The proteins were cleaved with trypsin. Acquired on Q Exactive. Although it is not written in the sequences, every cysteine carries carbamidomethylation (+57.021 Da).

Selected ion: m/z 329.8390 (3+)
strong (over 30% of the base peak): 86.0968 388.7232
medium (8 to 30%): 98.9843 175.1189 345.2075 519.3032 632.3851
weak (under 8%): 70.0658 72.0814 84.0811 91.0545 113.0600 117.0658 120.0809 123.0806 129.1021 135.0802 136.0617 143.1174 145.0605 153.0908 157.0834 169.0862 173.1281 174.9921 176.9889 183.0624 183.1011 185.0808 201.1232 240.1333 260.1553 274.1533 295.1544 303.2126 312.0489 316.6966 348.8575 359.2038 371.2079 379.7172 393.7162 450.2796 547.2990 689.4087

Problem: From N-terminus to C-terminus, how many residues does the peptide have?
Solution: Its length is 8 residues.

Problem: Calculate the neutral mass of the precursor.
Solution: 986.495 Da [(m/z − 1.00728) × 3].

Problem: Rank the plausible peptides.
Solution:
  LSGLS(ph)FKR: high

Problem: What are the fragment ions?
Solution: immonium K-NH3 at 84.0811, immonium L/I at 86.0968, int SG-CO at 117.0658, immonium F at 120.0809, int SG at 145.0605, a_2 at 173.1281, y_1 at 175.1189, b_2 at 201.1232, b_3-H2O at 240.1333, y_4-H3PO4 2+ at 260.1553, y_2 at 303.2126, y_5-H3PO4 2+ at 316.6966, y_6-H3PO4 2+ at 345.2075, y_7-H3PO4 2+ at 388.7232, y_3 at 450.2796, y_4-H3PO4 at 519.3032, y_5-H3PO4 at 632.3851, y_6-H3PO4 at 689.4087

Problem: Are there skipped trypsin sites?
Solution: Missed sites: 1, after K7.